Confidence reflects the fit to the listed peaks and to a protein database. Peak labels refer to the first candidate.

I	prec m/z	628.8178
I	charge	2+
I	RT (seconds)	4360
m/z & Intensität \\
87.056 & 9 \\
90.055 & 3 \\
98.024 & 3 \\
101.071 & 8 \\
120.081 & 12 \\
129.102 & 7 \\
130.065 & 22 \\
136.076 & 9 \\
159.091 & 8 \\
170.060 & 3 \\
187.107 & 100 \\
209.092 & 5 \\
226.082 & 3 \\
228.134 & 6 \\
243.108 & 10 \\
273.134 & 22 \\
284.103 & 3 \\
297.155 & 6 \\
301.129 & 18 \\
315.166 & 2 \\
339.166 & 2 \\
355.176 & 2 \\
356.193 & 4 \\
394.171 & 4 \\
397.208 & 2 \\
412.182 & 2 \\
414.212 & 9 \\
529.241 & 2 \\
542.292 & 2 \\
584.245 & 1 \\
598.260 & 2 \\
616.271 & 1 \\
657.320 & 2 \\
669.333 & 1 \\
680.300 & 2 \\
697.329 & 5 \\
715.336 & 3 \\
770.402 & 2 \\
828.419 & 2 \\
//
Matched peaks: 90.055 = y1+ +A, 187.107 = y2+ +P, 315.166 = y3+ +Q, 542.292 = y5+ +IN, 301.129 = b2+ +NW, 414.212 = b3+ +I, 529.241 = b4+ +D, 616.271 = b5+ +S, 715.336 = b6+ +V, 828.419 = b7+ +I, 297.155 = y3-H2O+, 412.182 = y4-NH3+, 284.103 = b2-NH3+, 598.260 = b5-H2O+, 697.329 = b6-H2O+, 87.056 = a1+, 273.134 = a2+, 228.134 = int IN, 243.108 = int NQ, 356.193 = int INQ, 101.071 = Imm-Q, 159.091 = Imm-W
Sequences that fit: {"NWIDSVINQPA": "secure, 99%"}
Formula: C56H85N15O18; Error: +1.1 ppm; Bonds covered: 9 of 10; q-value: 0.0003; Source protein: Azurocidin (AZU1, A0AAA9RU90); Location: 442-452; Protein's organism: Bos taurus; Observed mass: 1255.621 Da

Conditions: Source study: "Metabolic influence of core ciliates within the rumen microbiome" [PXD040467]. The sample derives from Bos taurus. Sample details: material: rumen fluid; extract: SDS lysate, in-gel tryptic digest. Enzymatic digestion was performed using trypsin. Spectra from Q Exactive HF.